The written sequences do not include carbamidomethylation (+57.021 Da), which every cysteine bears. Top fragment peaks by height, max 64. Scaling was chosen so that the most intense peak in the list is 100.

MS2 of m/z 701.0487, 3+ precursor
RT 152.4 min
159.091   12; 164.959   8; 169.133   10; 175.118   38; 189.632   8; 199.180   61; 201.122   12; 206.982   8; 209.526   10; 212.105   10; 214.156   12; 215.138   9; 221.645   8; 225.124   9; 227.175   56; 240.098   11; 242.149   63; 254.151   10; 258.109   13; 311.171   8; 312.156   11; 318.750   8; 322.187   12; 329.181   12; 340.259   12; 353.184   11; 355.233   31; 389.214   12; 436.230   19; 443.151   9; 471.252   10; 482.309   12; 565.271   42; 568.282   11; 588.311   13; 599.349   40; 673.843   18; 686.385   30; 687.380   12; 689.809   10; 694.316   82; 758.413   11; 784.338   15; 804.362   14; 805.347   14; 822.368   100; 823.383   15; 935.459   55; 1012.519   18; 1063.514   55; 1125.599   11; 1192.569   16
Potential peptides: {"LLLLQSQLEQLQEENFR": "confident"}
Modifications: none
Calculated mass: 2100.1215 Da
Protein match: Protein Hook homolog 2 (Hook2, Q7TMK6)
Organism: Mus musculus
Observed mass: 2100.124 Da
Residues the ladder does not order: L4-E9
Peak labels: 175.118: y1, 322.187: y2, 436.230: y3, 565.271: y4, 694.316: y5, 822.368: y6, 935.459: y7, 1063.514: y8, 227.175: b2, 340.259: b3, 804.362: y6-H2O, 805.347: y6-NH3, 199.180: a2, 240.098: internal EQ-H2O, 258.109: internal EQ, 311.171: internal LQS-H2O, 329.181: internal LQS
Probable second peptide in the scan: IQIFPVDSAIDTISPLNQK/3 at m/z 700.38, with 242.149: b2, 355.233: b3, 389.214: y3, 599.349: y5, 686.385: y6

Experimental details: The sample was obtained from Mus musculus. The sample: strain: Pkd1 flox/flox; Pax8rtTA; TetOCre; material: primary kidney cell culture; extract: anti-Anks3 immunoprecipitate, 75 kDa gel band. Enzymatic digestion was performed using trypsin. Recorded on Q Exactive Plus.